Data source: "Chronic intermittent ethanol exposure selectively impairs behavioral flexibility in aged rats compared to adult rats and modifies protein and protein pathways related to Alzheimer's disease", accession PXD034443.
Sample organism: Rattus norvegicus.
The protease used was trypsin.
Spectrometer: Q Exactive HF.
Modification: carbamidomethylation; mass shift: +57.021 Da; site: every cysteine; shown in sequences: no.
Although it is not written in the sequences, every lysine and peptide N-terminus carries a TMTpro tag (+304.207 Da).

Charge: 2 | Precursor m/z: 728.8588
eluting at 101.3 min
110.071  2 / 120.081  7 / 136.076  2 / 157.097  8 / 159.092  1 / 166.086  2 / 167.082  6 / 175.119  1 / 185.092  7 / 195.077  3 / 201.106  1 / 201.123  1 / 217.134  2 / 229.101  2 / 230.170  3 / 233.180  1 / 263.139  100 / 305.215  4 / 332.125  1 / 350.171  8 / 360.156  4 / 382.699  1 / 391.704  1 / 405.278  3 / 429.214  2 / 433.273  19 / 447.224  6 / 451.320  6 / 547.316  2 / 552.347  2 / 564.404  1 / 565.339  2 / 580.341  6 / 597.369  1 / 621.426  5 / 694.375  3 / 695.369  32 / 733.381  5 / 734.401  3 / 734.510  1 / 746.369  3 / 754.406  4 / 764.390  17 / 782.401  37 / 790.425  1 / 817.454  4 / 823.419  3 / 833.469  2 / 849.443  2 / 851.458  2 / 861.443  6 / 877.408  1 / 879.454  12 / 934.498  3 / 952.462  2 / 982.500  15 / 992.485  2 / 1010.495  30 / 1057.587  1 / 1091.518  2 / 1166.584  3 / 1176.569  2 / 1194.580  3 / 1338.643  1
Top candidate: QFDSPMPSPF, secure
Modified residues: only the fixed ones | Chemical formula: C61[13C]7H98N12[15N]2O19S | Monoisotopic mass: 1455.7029 Da | Precursor mass error: +0.1 ppm | Matched intensity: 82% | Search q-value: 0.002 | Protein match: Microtubule-associated protein 2 (Map2, P15146) | Organism: Rattus norvegicus | Cleavage: one end was not made by the enzyme
Peak annotations:
| m/z | ion |
|---|---|
| 120.081 | F immonium |
| 157.097 | internal SP-CO |
| 166.086 | y(1) |
| 167.082 | internal SP-H2O |
| 185.092 | internal SP |
| 201.106 | internal PM-CO |
| 229.101 | internal PM |
| 263.139 | y(2) |
| 305.215 | tag ion |
| 350.171 | y(3) |
| 405.278 | a(1) |
| 429.214 | y(4)-H2O |
| 433.273 | b(1) |
| 447.224 | y(4) |
| 552.347 | a(2) |
| 580.341 | b(2) |
| 695.369 | b(3) |
| 754.406 | a(4) |
| 764.390 | b(4)-H2O |
| 782.401 | b(4) |
| 851.458 | a(5) |
| 861.443 | b(5)-H2O |
| 879.454 | b(5) |
| 982.500 | a(6) |
| 992.485 | b(6)-H2O |
| 1010.495 | b(6) |
| 1166.584 | a(8) |
| 1176.569 | b(8)-H2O |
| 1194.580 | b(8) |